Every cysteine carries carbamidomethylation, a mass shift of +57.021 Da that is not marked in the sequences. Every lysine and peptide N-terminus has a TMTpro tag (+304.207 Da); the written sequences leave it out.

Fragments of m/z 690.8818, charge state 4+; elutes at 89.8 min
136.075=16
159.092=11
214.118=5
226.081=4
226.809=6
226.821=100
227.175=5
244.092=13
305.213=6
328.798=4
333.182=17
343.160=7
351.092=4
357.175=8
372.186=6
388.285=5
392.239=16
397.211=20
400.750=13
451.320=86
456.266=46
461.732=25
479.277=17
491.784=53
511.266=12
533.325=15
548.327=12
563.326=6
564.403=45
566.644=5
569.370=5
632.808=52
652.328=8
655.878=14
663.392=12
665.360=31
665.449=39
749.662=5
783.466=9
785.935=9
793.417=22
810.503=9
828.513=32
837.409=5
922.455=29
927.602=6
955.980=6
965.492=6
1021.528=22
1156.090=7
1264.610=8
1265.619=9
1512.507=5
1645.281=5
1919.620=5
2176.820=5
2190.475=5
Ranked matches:
  SSWQEVNELIAASNVYTIK, 99%
PTMs: only the fixed ones
Mass error: -0.4 ppm
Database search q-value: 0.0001
Measured neutral mass: 2759.498 Da
Residues the ladder does not order: S1-S2, N7-E8, L9-V15
Peak identities:
ion	m/z
Imm-Y	136.075
Imm-W	159.092
int VN	214.118
int NE-H2O	226.081
int LI	227.175
int NE	244.092
intact tag	305.213
int EVN	343.160
int QEV	357.175
int ASNV	372.186
y1	451.320
b2	479.277
y2	564.403
b3	665.360
y3	665.449
b4	793.417
y4-H2O	810.503
y4	828.513
b5	922.455
b6	1021.528
b8	1264.610
b8 13C	1265.619

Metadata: Protein digestion was performed with trypsin. Mass spectrometer used: Orbitrap Fusion Lumos.